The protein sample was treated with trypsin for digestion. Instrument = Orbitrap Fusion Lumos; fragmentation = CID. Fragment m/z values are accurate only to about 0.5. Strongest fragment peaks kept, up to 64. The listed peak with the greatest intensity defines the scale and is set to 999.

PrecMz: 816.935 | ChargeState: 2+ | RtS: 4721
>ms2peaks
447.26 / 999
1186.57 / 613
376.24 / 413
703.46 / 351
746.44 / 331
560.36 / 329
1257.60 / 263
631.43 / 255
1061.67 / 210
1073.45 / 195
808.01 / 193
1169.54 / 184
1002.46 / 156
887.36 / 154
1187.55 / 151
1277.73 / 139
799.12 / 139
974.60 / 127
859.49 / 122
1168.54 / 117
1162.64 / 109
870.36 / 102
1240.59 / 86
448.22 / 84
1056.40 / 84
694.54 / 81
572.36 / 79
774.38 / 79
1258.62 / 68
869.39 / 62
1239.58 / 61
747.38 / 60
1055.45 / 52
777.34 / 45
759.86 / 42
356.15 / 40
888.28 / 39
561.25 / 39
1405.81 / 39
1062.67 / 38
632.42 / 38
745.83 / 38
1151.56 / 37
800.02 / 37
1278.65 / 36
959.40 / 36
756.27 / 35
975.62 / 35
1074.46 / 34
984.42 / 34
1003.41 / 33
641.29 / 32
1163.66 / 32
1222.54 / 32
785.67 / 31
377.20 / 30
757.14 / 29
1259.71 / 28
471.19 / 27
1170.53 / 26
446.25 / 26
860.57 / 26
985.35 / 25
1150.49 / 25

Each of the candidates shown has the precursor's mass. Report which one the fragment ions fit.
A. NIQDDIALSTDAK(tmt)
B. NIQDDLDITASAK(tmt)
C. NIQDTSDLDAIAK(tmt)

Result: C, NIQDTSDLDAIAK(tmt). The counts of b and y ions that match are 11 for A, 11 for B and 22 for C.

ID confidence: confident, 99%
Peaks accounted for: 376.24: y1, 447.26: y2, 560.36: y3, 631.43: y4, 746.44: y5, 859.49: y6, 974.60: y7, 1061.67: y8, 1162.64: y9, 1277.73: y10, 1405.81: y11, 703.46: y11 2+, 759.86: y12 2+, 356.15: b3, 471.19: b4, 572.36: b5, 774.38: b7, 887.36: b8, 1002.46: b9, 1073.45: b10, 1186.57: b11, 1257.60: b12, 694.54: y11-H2O 2+, 641.29: b6-H2O, 756.27: b7-H2O, 869.39: b8-H2O, 870.36: b8-NH3, 984.42: b9-H2O, 1055.45: b10-H2O, 1056.40: b10-NH3, 1168.54: b11-H2O, 1169.54: b11-NH3, 1239.58: b12-H2O, 1240.59: b12-NH3, 808.01: prec-H2O 2+, 377.20: y1 isotope, 448.22: y2 isotope, 561.25: y3 isotope, 632.42: y4 isotope, 747.38: y5 isotope, 860.57: y6 isotope, 888.28: b8 isotope, 975.62: y7 isotope, 1003.41: b9 isotope, 1062.67: y8 isotope, 1074.46: b10 isotope, 1163.66: y9 isotope, 1170.53: b11-NH3 isotope, 1187.55: b11 isotope, 1258.62: b12 isotope, 1278.65: y10 isotope